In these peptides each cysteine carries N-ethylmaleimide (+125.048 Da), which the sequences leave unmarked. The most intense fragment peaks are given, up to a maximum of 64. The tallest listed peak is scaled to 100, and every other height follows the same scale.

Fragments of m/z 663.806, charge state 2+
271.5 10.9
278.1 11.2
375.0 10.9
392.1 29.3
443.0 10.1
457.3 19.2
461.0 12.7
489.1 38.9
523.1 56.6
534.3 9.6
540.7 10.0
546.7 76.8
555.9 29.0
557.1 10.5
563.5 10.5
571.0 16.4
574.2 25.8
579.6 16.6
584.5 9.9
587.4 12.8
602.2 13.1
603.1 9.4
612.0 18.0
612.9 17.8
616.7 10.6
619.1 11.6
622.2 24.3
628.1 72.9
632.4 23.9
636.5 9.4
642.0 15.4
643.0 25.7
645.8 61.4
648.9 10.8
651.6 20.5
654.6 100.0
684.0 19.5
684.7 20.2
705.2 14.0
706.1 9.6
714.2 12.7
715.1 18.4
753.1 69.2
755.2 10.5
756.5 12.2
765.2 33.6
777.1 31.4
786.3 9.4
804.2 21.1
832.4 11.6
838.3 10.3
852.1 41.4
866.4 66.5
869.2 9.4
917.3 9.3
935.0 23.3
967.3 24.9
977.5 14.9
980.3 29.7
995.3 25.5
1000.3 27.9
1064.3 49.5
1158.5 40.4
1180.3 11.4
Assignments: 278.1 y2, 375.0 y3-17, 392.1 y3, 523.1 y4, 557.1 b6-17, 574.2 b6, 622.2 y5, 654.6 prec-18^2, 705.2 b7, 753.1 y6, 786.3 b8-18, 804.2 b8, 852.1 y7, 917.3 b9-18, 980.3 y8, 1180.3 b11
Peptide matches:
1. GTGMQVMVMNMK (confident, 99%)
PTMs: none | Calculated monoisotopic mass: 1325.5964 Da | Explained intensity: 31% | Order not shown by the fragments: G1-M4

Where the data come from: Proteolysis: trypsin. Instrument: Orbitrap Fusion Lumos (fragmentation by CID). Fragment tolerance: 0.5 m/z.